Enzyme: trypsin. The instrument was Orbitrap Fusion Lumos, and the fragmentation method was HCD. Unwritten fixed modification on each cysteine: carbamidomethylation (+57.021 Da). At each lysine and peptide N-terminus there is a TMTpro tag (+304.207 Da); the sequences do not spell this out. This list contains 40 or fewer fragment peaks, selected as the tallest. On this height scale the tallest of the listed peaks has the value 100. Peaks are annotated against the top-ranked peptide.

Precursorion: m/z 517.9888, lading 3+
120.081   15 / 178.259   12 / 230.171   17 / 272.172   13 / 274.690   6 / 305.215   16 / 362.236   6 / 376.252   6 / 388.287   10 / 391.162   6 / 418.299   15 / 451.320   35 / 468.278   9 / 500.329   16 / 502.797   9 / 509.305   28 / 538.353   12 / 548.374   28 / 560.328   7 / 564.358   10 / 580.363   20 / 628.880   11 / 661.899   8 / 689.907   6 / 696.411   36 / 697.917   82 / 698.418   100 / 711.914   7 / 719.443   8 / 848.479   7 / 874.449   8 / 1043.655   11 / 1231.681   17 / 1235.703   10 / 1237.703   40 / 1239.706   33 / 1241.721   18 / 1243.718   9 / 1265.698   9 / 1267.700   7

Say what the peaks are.
immonium F (120.081) | y2(2+) (274.690) | intact tag (305.215) | b1 (362.236) | y1 (451.320) | b6(2+) (502.797) | b2 (509.305) | y2 (548.374) | b4 (719.443) | b5 (848.479) | y6 (1043.655)

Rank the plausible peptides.
1. GFPLERPK | high

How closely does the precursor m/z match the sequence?
+1.0 ppm, based on a calculated m/z of 517.9883.

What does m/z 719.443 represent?
m/z 719.443 is b4: the first 4 residues (GFPL), charge 1+.

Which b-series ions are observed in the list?
b1, b2, b4, b5 and b6.

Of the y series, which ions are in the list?
y1, y2 and y6.